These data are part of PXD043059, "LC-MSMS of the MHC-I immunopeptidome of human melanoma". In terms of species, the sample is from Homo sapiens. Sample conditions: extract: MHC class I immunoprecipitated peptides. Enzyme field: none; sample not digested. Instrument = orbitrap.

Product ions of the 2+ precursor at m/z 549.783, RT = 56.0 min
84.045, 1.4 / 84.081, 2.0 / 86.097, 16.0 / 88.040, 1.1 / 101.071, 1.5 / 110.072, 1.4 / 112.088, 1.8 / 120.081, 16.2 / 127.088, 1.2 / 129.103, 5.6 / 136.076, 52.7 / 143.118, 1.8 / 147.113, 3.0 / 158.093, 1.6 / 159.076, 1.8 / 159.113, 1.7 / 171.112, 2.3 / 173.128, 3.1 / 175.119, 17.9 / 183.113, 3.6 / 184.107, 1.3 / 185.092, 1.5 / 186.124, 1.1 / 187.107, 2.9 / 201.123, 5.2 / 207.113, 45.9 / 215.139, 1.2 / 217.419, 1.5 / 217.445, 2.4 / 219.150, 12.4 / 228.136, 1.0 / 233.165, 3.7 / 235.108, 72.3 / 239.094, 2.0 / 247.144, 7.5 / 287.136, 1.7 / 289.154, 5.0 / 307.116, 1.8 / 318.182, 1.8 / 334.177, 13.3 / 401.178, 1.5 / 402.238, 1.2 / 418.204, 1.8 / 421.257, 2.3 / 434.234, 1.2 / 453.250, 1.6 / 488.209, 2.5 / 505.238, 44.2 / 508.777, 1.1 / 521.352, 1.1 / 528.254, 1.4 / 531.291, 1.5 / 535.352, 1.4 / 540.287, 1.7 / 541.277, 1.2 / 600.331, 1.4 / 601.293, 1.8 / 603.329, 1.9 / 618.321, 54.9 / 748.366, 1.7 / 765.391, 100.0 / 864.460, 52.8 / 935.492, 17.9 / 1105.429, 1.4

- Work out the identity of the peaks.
  175.119: y1 +R | 418.204: y3 +NE | 505.238: y4 +S | 618.321: y5 +I | 765.391: y6 +F | 864.460: y7 +V | 935.492: y8 +A | 235.108: b2 +YA | 334.177: b3 +V | 158.093: y1-NH3 | 287.136: y2-NH3 | 401.178: y3-NH3 | 488.209: y4-NH3 | 601.293: y5-NH3 | 748.366: y6-NH3 | 207.113: a2 | 143.118: internal-AV-CO | 171.112: internal-AV | 173.128: internal-IS-CO | 183.113: internal-IS-H2O | 201.123: internal-IS | 219.150: internal-VF-CO | 247.144: internal-VF | 318.182: internal-AVF | 84.045: imm. E-H2O | 86.097: imm. L/I | 112.088: imm. R-NH3 | 120.081: imm. F | 136.076: imm. Y

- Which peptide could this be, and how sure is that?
    YAVFISNER (prob. 0.99)